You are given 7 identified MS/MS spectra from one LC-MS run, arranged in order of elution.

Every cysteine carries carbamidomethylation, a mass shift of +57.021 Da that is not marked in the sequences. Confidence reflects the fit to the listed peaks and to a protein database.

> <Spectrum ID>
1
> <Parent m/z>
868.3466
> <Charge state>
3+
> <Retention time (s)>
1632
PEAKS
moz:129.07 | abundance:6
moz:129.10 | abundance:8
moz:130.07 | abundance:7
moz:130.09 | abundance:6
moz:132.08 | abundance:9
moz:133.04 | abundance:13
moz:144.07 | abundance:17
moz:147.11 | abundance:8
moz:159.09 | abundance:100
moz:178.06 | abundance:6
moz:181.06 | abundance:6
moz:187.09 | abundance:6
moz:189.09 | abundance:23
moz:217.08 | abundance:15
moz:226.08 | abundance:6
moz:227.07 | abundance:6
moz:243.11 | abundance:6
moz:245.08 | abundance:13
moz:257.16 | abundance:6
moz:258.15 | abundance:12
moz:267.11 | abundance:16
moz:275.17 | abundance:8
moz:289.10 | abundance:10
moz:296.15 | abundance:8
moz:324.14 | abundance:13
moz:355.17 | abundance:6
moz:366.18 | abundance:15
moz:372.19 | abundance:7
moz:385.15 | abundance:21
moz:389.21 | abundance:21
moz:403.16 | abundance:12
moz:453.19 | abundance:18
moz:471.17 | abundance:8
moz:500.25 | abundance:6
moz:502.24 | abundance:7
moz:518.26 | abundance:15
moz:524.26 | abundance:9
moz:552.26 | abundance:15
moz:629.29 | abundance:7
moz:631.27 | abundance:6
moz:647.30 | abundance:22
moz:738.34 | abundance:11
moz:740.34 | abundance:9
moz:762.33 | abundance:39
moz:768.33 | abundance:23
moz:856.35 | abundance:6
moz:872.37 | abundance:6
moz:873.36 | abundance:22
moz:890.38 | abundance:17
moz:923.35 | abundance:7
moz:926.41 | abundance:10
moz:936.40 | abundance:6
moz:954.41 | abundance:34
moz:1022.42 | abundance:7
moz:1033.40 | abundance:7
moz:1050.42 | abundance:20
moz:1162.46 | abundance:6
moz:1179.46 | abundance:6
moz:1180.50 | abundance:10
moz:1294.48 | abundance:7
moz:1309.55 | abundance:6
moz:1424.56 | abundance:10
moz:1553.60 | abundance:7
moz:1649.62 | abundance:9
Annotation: 147.11 is y1 | 275.17 is y2 | 389.21 is y3 | 518.26 is y4 | 647.30 is y5 | 762.33 is y6 | 890.38 is y7 | 1050.42 is y8 | 1179.46 is y9 | 1294.48 is y10 | 1649.62 is y13 | 217.08 is b2 | 403.16 is b3 | 631.27 is b5 | 768.33 is b6 | 954.41 is b7 | 1180.50 is b9 | 1309.55 is b10 | 1424.56 is b11 | 129.10 is y1-H2O | 130.09 is y1-NH3 | 257.16 is y2-H2O | 258.15 is y2-NH3 | 500.25 is y4-H2O | 629.29 is y5-H2O | 872.37 is y7-H2O | 873.36 is y7-NH3 | 1033.40 is y8-NH3 | 385.15 is b3-H2O | 936.40 is b7-H2O | 189.09 is a2 | 740.34 is a6 | 926.41 is a7 | 227.07 is int ED-H2O | 243.11 is int NQ | 245.08 is int ED | 267.11 is int EH | 289.10 is int CQ | 296.15 is int HW-CO | 324.14 is int HW | 366.18 is int VEH | 453.19 is int EHW | 471.17 is int PEED | 552.26 is int WVEH | 133.04 is imm. C(cam) | 159.09 is imm. W
Peptide: DTWVEHWPEEDECQDEENQK 0.99

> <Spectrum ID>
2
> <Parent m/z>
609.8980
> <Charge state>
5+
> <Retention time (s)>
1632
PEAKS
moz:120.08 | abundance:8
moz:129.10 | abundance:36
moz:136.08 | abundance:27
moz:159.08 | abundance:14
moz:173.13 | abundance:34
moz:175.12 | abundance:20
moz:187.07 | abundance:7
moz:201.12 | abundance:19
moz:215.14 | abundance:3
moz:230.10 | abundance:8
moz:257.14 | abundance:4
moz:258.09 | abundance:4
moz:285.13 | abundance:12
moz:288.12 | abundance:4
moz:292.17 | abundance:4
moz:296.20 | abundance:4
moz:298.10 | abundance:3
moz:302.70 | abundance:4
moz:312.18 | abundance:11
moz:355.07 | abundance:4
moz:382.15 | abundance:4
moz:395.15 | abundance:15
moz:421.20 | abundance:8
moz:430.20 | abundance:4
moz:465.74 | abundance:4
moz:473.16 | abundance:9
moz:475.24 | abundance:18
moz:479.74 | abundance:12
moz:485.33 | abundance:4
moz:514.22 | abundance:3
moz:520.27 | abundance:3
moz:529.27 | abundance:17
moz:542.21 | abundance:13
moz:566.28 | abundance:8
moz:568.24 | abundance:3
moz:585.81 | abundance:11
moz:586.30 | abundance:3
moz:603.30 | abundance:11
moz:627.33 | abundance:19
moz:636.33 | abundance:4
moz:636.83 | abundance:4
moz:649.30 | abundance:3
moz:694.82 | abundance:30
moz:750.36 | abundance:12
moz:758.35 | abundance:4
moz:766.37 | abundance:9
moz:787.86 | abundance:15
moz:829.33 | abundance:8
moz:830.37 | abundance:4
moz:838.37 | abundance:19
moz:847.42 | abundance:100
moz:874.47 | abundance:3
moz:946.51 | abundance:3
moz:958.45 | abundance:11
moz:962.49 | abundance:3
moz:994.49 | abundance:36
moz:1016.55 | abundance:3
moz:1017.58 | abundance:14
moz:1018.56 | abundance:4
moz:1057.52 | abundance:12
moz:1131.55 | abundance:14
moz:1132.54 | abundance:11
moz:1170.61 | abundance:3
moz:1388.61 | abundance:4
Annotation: 175.12 is y1 | 312.18 is y2 | 475.24 is y3 | 603.30 is y4 | 750.36 is y5 | 847.42 is y6 | 994.49 is y7 | 1131.55 is y8 | 566.28 is y8++ | 1388.61 is y10 | 694.82 is y10++ | 787.86 is y12++ | 838.37 is y13++ | 292.17 is b2 | 758.35 is b6 | 430.20 is b7++ | 958.45 is b8 | 479.74 is b8++ | 1057.52 is b9 | 529.27 is b9++ | 1170.61 is b10 | 585.81 is b10++ | 636.33 is b11++ | 421.20 is b7-H2O++ | 520.27 is b9-H2O++ | 627.33 is b11-H2O++ | 159.08 is int TG | 173.13 is int TV-CO | 187.07 is int GE | 201.12 is int TV | 215.14 is int LT | 230.10 is int PC-CO | 257.14 is int HF-CO | 258.09 is int PC | 285.13 is int HF | 288.12 is int TGE | 298.10 is int CH | 395.15 is int PCH | 120.08 is imm. F | 136.08 is imm. Y | 636.83 is b11++ 13C
Peptide: YKAEEHTVVLTVTGEPCHFPFQYHR 0.98

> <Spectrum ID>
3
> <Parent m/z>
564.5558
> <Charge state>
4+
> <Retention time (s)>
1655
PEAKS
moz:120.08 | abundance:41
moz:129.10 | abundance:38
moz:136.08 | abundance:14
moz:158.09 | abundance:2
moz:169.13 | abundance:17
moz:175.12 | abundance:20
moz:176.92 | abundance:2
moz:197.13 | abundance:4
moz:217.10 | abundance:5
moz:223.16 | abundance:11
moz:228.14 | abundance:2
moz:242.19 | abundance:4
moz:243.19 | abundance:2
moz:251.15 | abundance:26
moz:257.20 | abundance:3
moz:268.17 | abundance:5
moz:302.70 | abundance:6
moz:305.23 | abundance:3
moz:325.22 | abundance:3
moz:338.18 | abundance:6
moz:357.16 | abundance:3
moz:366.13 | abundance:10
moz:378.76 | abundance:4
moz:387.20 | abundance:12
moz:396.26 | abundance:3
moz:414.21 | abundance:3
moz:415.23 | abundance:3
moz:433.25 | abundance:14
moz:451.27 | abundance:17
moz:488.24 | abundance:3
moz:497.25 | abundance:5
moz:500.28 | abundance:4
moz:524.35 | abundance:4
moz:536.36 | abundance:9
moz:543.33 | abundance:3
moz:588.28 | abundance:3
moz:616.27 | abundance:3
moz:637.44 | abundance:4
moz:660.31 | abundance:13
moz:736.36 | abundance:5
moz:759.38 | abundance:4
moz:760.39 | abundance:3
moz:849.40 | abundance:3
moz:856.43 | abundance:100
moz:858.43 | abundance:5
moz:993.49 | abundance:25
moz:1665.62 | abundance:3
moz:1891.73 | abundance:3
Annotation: 175.12 is y1 | 387.20 is y3 | 500.28 is y4 | 660.31 is y5 | 759.38 is y6 | 856.43 is y7 | 993.49 is y8 | 497.25 is y8++ | 736.36 is y12++ | 242.19 is b2 | 637.44 is b6 | 158.09 is y1-NH3 | 488.24 is y8-H2O++ | 169.13 is int PV-CO | 197.13 is int PV | 223.16 is int IH-CO | 251.15 is int IH | 268.17 is int PVA | 325.22 is int KPV | 357.16 is int PVC | 366.13 is int SDY | 396.26 is int KPVA | 414.21 is int YIH | 415.23 is int PVAF | 120.08 is imm. F | 136.08 is imm. Y
Peptide: LKKPVAFSDYIHPVCLPDR 0.99

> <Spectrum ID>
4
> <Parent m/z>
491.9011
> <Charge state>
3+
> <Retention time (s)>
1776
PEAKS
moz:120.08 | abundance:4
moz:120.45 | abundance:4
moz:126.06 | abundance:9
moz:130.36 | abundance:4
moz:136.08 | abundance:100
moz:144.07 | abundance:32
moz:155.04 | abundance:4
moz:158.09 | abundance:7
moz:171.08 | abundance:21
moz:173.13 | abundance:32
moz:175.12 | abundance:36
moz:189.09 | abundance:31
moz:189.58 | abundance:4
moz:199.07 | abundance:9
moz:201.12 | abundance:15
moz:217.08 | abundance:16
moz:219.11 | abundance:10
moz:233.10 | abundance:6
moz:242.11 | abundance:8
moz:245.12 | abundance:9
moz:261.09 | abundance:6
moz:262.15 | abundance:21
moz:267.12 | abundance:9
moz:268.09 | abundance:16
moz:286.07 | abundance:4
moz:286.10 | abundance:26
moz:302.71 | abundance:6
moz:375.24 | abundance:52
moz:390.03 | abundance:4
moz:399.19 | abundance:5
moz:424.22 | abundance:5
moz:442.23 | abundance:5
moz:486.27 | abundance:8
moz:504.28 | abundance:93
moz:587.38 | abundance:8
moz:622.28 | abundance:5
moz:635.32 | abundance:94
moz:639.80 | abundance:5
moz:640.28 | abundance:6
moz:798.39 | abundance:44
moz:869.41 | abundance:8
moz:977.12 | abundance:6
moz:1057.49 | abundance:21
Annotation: 175.12 is y1 | 262.15 is y2 | 375.24 is y3 | 504.28 is y4 | 635.32 is y5 | 798.39 is y6 | 869.41 is y7 | 1057.49 is y9 | 217.08 is b2 | 158.09 is y1-NH3 | 245.12 is y2-NH3 | 486.27 is y4-H2O | 199.07 is b2-H2O | 286.10 is b3-H2O | 399.19 is b4-H2O | 189.09 is a2 | 173.13 is int SI-CO | 201.12 is int SI | 233.10 is int ME-CO | 261.09 is int ME | 136.08 is imm. Y
Peptide: DTSISTAYMELSR 0.99

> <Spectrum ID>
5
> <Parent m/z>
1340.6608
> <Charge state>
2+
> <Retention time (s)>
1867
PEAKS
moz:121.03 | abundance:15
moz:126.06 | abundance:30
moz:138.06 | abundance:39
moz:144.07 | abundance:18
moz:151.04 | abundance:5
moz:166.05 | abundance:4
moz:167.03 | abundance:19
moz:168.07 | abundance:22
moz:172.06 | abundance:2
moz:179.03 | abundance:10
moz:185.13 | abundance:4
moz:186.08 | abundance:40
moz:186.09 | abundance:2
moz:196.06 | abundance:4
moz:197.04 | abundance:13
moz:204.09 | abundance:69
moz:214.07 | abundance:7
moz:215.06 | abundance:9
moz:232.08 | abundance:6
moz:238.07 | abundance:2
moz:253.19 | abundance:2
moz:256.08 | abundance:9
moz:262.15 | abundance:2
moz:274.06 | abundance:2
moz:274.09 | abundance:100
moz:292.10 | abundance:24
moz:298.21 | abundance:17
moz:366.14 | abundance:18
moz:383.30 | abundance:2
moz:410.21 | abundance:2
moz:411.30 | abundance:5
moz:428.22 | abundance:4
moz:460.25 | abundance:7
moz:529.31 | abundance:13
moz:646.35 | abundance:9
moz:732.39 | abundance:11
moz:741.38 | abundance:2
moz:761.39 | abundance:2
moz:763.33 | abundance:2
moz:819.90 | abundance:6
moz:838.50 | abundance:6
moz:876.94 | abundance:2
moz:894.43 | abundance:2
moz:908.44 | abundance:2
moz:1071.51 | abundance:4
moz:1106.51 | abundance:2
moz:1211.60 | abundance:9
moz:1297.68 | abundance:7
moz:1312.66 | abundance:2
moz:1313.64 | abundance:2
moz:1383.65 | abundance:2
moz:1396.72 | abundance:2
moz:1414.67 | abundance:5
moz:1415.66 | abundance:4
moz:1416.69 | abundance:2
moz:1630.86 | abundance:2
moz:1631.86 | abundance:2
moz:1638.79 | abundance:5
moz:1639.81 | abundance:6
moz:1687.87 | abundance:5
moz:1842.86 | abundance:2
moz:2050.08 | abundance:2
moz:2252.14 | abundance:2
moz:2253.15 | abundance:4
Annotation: 262.15 is y2 | 460.25 is y4 | 646.35 is y6 | 761.39 is y7 | 908.44 is y8 | 1071.51 is y9 | 1297.68 is y11 | 1396.72 is y12 | 1630.86 is y14 | 1687.87 is y15 | 763.33 is b6 | 1383.65 is b12 | 1631.86 is y14 13C
Peptide: YVSHFETEGPHVLLYFDSVPTSR 0.90

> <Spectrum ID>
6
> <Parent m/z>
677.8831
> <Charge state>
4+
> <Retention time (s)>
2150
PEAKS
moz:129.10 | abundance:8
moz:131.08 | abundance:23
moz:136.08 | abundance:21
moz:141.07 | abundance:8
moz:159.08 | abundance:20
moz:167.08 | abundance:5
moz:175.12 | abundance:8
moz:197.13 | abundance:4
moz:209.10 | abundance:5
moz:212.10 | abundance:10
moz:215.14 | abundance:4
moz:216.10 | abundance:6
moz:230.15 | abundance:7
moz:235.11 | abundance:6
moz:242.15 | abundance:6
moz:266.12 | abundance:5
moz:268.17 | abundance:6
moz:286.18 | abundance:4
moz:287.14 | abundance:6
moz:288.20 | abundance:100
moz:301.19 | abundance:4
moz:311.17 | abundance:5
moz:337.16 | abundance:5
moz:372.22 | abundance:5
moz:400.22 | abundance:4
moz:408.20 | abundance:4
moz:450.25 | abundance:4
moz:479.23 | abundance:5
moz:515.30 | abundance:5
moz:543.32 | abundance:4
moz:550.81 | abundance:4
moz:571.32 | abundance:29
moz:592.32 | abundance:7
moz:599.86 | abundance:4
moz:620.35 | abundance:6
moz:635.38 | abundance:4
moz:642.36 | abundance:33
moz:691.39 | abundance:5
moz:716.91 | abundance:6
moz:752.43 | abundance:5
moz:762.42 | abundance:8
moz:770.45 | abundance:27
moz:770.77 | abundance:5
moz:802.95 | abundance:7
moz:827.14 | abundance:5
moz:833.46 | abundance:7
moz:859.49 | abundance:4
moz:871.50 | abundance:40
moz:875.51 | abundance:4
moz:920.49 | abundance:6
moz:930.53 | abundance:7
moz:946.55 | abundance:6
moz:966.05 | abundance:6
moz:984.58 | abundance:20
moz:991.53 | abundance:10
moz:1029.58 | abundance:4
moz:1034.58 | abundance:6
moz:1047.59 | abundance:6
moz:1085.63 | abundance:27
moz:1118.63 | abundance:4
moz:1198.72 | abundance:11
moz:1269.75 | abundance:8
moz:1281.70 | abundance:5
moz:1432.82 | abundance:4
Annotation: 175.12 is y1 | 288.20 is y2 | 571.32 is y5 | 642.36 is y6 | 770.45 is y7 | 871.50 is y8 | 984.58 is y9 | 1085.63 is y10 | 543.32 is y10++ | 1198.72 is y11 | 599.86 is y11++ | 1269.75 is y12 | 635.38 is y12++ | 1432.82 is y13 | 716.91 is y13++ | 752.43 is y14++ | 802.95 is y15++ | 930.53 is y18++ | 966.05 is y19++ | 1034.58 is y20++ | 827.14 is y25+++ | 159.08 is b2 | 287.14 is b4 | 400.22 is b5 | 920.49 is b11 | 991.53 is b12 | 141.07 is b2-H2O | 212.10 is b3-H2O | 131.08 is a2 | 372.22 is a5 | 197.13 is int IT-H2O | 209.10 is int AH | 215.14 is int IT | 216.10 is int SAG | 230.15 is int TK | 235.11 is int AY | 242.15 is int AGL | 266.12 is int GAH | 268.17 is int AIT-H2O | 286.18 is int AIT | 301.19 is int TKA | 337.16 is int GAHA | 136.08 is imm. Y
Peptide: ASAGLLGAHAAAITAYALTLTKAPADLR 0.99

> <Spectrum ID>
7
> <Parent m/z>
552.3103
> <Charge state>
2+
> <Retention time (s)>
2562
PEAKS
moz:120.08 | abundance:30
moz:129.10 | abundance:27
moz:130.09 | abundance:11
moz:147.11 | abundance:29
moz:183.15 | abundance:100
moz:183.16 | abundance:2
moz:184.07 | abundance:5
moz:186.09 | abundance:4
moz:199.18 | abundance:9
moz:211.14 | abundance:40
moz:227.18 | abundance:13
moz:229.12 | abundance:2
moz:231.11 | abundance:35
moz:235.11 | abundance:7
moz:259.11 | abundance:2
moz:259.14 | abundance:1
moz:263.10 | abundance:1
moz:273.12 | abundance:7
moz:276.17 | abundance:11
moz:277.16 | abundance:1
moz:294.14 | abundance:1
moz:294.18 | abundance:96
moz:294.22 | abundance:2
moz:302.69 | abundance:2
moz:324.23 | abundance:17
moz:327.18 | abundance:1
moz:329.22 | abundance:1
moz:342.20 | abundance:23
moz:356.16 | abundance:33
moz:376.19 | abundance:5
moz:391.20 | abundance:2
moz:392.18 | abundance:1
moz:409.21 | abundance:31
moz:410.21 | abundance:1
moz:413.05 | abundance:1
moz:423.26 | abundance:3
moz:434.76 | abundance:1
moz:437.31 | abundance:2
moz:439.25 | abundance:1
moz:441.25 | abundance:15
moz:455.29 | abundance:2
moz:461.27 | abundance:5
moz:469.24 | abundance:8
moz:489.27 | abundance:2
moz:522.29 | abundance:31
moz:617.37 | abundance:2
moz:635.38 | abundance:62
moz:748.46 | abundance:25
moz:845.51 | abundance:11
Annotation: 147.11 is y1 | 294.18 is y2 | 409.21 is y3 | 522.29 is y4 | 635.38 is y5 | 748.46 is y6 | 845.51 is y7 | 423.26 is y7++ | 259.11 is b2 | 356.16 is b3 | 469.24 is b4 | 129.10 is y1-H2O | 130.09 is y1-NH3 | 276.17 is y2-H2O | 277.16 is y2-NH3 | 391.20 is y3-H2O | 392.18 is y3-NH3 | 617.37 is y5-H2O | 231.11 is a2 | 441.25 is a4 | 183.15 is int PI-CO | 199.18 is int IL-CO | 211.14 is int PI | 227.18 is int IL | 229.12 is int LD | 235.11 is int DF-CO | 263.10 is int DF | 324.23 is int PIL | 342.20 is int LLD | 376.19 is int LDF | 437.31 is int PILL | 455.29 is int ILLD | 489.27 is int LLDF | 120.08 is imm. F
Peptide: [Gln->pyro-Glu]-QFPILLDFK 0.99

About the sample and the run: The sample derives from Homo sapiens. The sample: material: serum; clinical group: HLA-conferred type 1 diabetes risk. Enzyme: trypsin. MS2 spectra: HCD, acquired on Q Exactive HF.